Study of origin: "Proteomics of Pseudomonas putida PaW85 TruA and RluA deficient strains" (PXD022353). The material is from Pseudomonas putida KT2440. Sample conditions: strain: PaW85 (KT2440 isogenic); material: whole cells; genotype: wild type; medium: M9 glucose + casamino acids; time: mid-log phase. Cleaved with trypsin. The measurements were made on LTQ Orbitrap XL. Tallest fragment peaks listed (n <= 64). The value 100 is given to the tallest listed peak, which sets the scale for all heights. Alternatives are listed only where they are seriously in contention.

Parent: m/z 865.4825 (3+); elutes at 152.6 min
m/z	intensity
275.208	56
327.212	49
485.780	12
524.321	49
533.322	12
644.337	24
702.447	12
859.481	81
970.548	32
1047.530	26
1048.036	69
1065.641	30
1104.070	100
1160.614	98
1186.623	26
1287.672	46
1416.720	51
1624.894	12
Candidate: LGRPVLVGTATIETSEHMSNLLKK
Conf.: very likely, 90%
Calculated mass: 2593.4262 Da
Bond coverage: 10 of 23
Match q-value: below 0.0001
Source protein: Protein translocase subunit SecA (secA, Q88N69)
Residues: 448-471
Organism: Pseudomonas putida
Measured neutral mass: 2593.426 Da
Residues whose order the peaks leave open: L1-R3, P4-T11, S15-E16, H17-M18, S19-N20
Interpreted peaks:
275.208	56	y2
327.212	49	b3
485.780	12	y8++
524.321	49	b11-H2O++
533.322	12	b11++
644.337	24	y11++
702.447	12	y6
859.481	81	prec-H2O+++
970.548	32	y8
1047.530	26	b20++
1048.036	69	?
1065.641	30	b11
1104.070	100	b21++
1160.614	98	b22++
1186.623	26	y10
1287.672	46	y11
1416.720	51	y12
1624.894	12	b16